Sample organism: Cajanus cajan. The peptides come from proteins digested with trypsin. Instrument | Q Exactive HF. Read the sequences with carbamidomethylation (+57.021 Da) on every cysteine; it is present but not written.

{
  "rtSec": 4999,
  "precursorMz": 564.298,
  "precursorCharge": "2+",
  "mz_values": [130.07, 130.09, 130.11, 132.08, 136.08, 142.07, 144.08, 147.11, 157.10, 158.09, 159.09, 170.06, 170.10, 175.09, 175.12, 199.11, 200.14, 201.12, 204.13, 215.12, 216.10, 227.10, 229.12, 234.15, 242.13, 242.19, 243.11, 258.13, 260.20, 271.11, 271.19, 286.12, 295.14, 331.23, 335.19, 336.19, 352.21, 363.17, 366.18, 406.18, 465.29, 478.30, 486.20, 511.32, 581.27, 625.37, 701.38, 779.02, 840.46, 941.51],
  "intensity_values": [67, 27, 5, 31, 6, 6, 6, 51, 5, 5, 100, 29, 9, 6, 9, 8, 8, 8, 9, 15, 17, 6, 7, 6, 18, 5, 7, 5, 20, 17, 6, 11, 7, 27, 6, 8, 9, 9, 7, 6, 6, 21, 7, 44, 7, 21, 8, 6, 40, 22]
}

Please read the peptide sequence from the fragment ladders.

The precursor sits at m/z 564.298 with charge 2+, so the neutral mass is 1126.581 Da.

y series (read from the C-terminus; start 19.018, water plus a proton):
y1 147.11: +128.09 = K
y2 260.20: +113.09 = L/I
y3 331.23: +71.03 = A
y4 478.30: +147.07 = F
y5 625.37: +147.07 = F
y7 840.46: +215.09 = maybe N + T, or Q + S; order not shown
y8 941.51: +101.05 = T
End of the y ladder to MH+: 186.08 = W

What the steps support is WT[215.09 Da]FFALK; they leave the rest open. L stands for leucine or isoleucine, which have the same mass.

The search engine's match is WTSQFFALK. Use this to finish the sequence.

215.09: SQ, 215.091 by calculation
Total: 1126.581 Da calculated, 1126.581 Da from the precursor.

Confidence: very strong
Fragment annotation: immonium W 159.09, y1 147.11, y7 840.46, y3 331.23, y1-NH3 130.09, y8 941.51, y4 478.30, y5 625.37, y2 260.20, int(SQ) 216.10, int(SQF) 363.17, int(FFA) 366.18, b4-NH3 486.20, int(FF) 295.14, y2-H2O 242.19